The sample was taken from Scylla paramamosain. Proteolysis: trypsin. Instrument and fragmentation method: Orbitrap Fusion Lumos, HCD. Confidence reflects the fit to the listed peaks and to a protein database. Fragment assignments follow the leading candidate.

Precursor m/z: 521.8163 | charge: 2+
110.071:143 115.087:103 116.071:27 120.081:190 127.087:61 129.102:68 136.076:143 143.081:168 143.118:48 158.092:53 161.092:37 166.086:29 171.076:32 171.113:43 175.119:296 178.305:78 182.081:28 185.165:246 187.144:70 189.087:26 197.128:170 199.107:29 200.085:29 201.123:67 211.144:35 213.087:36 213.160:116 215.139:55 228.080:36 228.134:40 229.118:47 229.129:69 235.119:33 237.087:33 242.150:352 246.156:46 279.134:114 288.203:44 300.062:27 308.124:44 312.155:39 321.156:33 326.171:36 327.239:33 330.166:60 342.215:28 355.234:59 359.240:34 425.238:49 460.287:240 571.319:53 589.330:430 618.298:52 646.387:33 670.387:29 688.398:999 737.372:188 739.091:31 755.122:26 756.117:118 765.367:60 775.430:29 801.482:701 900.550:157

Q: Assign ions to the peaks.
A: 115.087 a2 | 143.081 b2 | 143.118 int. AV-CO | 158.092 y1-NH3 | 171.113 int. AV | 175.119 y1 | 185.165 int. VI-CO | 187.144 int. TI-CO | 197.128 int. TI-H2O | 201.123 int. VE-CO | 213.160 int. VI | 215.139 int. TI | 229.118 int. VE | 229.129 y2-NH3 | 242.150 b3 | 246.156 y2 | 312.155 int. VET-H2O | 327.239 a4 | 330.166 int. VET | 342.215 y3-NH3 | 355.234 b4 | 359.240 y3 | 460.287 y4 | 571.319 y5-H2O | 589.330 y5 | 670.387 y6-H2O | 688.398 y6 | 801.482 y7 | 900.550 y8

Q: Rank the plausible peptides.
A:
#1 AAVIVETIAR [0.99]

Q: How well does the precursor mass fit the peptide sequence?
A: The theoretical m/z is 521.8164, which gives an error of -0.2 ppm.

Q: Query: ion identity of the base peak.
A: Ion y6 is the peak at m/z 688.398: the last 6 residues (VETIAR), charge 1+.